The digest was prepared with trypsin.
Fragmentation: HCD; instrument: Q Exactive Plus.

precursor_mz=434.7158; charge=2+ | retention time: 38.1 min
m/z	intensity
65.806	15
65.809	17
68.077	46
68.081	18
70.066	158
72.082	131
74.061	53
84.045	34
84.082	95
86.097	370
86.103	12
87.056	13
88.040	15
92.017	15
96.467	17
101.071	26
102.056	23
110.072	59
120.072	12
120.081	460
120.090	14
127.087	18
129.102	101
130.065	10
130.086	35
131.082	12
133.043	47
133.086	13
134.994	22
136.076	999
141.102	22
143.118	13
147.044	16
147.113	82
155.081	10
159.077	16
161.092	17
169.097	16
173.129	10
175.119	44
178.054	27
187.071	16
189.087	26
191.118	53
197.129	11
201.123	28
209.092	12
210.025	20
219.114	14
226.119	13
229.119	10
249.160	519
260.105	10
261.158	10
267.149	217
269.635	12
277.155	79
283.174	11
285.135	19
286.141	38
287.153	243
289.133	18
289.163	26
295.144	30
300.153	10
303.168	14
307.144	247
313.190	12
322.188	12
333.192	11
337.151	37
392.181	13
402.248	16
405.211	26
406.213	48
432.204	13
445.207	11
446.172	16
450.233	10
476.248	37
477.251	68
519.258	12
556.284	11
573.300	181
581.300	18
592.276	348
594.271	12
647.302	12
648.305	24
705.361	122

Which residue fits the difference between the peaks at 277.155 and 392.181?
The separation is 115.026, consistent with aspartate (D) at residue mass 115.027.

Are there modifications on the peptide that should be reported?
Yes, the following: carbamidomethylation on C6.

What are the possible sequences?
YLDAVC(+57.02)K [99%]

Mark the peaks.
  147.11 y1
  307.14 y2
  406.21 y3
  477.25 y4
  592.28 y5
  705.36 y6
  277.16 b2
  392.18 b3
  129.10 y1-H2O
  130.09 y1-NH3
  289.13 y2-H2O
  445.21 b4-H2O
  249.16 a2
  159.08 int(DA-CO)
  187.07 int(DA)
  201.12 int(LD-CO)
  229.12 int(LD)
  260.11 int(VC(+57.02))
  286.14 int(DAV)
  300.15 int(LDA)
  446.17 int(DAVC(+57.02))
  72.08 immonium V
  84.08 immonium K-NH3
  86.10 immonium L/I
  88.04 immonium D
  133.04 immonium C(cam)
  136.08 immonium Y